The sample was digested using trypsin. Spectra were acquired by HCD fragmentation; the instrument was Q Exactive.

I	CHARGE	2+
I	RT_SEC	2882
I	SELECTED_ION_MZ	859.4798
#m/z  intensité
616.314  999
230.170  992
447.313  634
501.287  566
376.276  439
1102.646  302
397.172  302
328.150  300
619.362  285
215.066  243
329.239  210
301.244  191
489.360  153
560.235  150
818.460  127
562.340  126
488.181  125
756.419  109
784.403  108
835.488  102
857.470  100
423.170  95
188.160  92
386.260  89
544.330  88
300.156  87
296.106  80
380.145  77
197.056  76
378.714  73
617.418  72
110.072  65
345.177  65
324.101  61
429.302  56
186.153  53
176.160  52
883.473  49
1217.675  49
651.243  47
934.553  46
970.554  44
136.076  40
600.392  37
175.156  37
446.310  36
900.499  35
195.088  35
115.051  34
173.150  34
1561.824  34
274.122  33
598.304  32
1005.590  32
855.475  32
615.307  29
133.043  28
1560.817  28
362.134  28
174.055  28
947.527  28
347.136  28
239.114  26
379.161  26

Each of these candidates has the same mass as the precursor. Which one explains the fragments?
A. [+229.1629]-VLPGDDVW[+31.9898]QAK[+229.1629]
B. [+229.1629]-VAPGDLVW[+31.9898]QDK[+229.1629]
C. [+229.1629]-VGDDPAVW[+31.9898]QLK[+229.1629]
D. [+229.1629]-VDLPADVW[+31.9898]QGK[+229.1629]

C, peptide [+229.1629]-VGDDPAVW[+31.9898]QLK[+229.1629].

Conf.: 90%
Identified fragments: tag ion 230.170; a1 301.244; b1 329.239; int(W[+31.9898]Q) 347.136; y1 376.276; b2 386.260; y2 489.360; b3 501.287; b4-H2O 598.304; y3-NH3 600.392; b4 616.314; y3 617.418; b6 784.403; y4-NH3 818.460; y4 835.488; a7 855.475; b7 883.473; y5 934.553; y6 1005.590; y7 1102.646; y8 1217.675